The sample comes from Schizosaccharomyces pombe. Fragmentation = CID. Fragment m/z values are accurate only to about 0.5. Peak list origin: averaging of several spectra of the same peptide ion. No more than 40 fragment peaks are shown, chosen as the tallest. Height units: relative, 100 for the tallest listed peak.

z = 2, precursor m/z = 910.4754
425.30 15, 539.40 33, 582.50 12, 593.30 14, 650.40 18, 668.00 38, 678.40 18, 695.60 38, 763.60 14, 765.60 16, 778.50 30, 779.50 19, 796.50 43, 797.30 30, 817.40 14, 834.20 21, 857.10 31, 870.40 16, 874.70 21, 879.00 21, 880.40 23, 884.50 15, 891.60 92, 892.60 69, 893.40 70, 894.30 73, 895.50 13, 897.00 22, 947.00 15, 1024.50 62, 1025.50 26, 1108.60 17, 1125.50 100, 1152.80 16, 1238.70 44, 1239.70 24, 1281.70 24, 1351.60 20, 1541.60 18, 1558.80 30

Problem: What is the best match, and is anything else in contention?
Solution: GLVAQLLTLNEENYDK - 0.99

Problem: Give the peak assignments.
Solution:
1125.50,y9
891.60,b9-H2O
894.30,y7-NH3
893.40,y7-H2O
1024.50,y8
1238.70,y10
796.50,b8
695.60,b7
539.40,y4
1558.80,b14
797.30,y6
778.50,b8-H2O
1025.50,y8 isotope
1281.70,b12
1239.70,y10 isotope
1351.60,y11
678.40,b7-NH3
1152.80,b11
425.30,y3
582.50,b6